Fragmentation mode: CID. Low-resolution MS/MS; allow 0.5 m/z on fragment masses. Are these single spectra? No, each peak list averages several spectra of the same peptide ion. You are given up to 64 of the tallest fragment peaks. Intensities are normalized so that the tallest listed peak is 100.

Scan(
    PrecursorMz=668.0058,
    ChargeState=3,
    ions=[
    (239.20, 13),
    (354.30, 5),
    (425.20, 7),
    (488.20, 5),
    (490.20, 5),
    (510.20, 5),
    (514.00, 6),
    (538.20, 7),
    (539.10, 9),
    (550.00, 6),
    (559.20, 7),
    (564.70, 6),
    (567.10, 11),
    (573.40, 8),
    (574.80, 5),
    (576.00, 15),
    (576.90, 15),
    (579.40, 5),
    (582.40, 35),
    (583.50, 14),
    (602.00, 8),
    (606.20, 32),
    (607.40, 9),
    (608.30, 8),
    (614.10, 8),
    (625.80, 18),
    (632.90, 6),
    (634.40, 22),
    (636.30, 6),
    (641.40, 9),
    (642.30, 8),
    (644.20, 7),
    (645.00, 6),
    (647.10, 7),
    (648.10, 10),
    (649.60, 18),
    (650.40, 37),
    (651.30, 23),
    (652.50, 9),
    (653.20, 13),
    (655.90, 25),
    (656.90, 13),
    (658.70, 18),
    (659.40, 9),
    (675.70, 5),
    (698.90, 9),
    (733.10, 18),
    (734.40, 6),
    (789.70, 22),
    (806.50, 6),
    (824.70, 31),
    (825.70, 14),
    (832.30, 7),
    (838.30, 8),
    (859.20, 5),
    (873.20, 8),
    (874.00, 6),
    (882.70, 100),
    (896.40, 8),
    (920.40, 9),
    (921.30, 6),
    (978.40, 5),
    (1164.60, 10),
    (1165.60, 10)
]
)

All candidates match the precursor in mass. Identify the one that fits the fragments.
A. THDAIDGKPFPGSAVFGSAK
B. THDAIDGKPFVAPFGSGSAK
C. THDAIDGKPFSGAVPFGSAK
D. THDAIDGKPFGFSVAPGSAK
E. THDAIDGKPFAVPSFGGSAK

The answer is C, THDAIDGKPFSGAVPFGSAK.

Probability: 0.99
Fragment ions: 239.20 (b2) | 354.30 (b3) | 425.20 (b4) | 510.20 (a5) | 538.20 (b5) | 582.40 (y12++) | 606.20 (y6) | 634.40 (y19+++) | 647.10 (y13++) | 649.60 (b13++) | 653.20 (b6) | 698.90 (b14++) | 733.10 (y15++) | 789.70 (y16++) | 824.70 (y17++) | 838.30 (b8) | 882.70 (y18++) | 920.40 (y10) | 921.30 (y10 iso1) | 1164.60 (y12)